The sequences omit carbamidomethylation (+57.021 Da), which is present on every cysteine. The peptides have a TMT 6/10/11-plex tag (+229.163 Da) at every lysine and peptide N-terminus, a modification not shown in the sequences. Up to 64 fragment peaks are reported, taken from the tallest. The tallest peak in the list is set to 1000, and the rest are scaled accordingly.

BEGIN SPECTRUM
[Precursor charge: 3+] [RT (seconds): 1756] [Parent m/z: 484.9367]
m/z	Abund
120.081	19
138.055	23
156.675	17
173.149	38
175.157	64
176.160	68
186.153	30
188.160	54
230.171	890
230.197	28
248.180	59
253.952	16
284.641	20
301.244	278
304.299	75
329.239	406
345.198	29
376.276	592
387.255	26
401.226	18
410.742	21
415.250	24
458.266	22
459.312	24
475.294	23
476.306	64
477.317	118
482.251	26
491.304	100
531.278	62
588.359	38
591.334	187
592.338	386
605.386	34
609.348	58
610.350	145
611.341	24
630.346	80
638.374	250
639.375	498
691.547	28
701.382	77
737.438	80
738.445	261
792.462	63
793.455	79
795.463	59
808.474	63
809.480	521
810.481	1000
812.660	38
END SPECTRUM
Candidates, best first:
- DWVAM[Oxidation]QTK - 90%
Modified residues: oxidation on M5
Formula: C59[13C]8H107N13[15N]2O18S
Calculated monoisotopic mass: 1451.7848 Da
Precursor mass error: +2.4 ppm
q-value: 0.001
Fragment matches: 376.276 is y1, 605.386 is y3, 345.198 is b1, 531.278 is b2, 630.346 is b3, 701.382 is b4, 459.312 is y2-H2O, 588.359 is y3-NH3, 230.171 is intact tag

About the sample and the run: Species of origin: Rattus norvegicus. The enzyme used for digestion was trypsin. Which instrument and fragmentation? Q Exactive HF and HCD.